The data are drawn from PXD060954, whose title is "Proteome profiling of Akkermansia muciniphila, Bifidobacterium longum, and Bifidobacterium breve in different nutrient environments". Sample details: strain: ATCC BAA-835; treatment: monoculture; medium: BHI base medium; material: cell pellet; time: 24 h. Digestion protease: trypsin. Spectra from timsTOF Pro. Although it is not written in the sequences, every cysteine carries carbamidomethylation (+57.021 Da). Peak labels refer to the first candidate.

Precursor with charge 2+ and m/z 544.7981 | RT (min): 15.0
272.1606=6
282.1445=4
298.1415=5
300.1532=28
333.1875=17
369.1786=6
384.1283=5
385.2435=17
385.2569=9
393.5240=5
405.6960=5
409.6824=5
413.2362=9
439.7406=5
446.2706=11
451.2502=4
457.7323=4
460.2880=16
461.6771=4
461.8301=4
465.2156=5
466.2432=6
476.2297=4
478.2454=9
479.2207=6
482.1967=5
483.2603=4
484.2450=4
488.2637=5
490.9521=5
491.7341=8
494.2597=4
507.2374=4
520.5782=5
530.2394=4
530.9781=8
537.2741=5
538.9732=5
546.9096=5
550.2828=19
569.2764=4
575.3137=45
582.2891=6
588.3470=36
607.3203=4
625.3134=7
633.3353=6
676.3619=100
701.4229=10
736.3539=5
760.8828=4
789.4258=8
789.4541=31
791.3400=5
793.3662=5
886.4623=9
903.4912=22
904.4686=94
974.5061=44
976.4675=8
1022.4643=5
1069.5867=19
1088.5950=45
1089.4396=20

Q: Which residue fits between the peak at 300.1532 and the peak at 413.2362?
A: The difference is 113.0830, which corresponds to leucine or isoleucine (L/I), residue mass 113.0841.

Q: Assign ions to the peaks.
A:
333.1875  y3
446.2706  y4
575.3137  y5
676.3619  y6
789.4541  y7
904.4686  y8
488.2637  y9^2+
300.1532  b3
413.2362  b4
886.4623  y8-H2O
282.1445  b3-H2O
625.3134  b6-H2O
272.1606  a3
385.2435  a4
1088.5950  p

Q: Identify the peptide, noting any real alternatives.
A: IADLTEIGTR
How sure: almost certain, 99%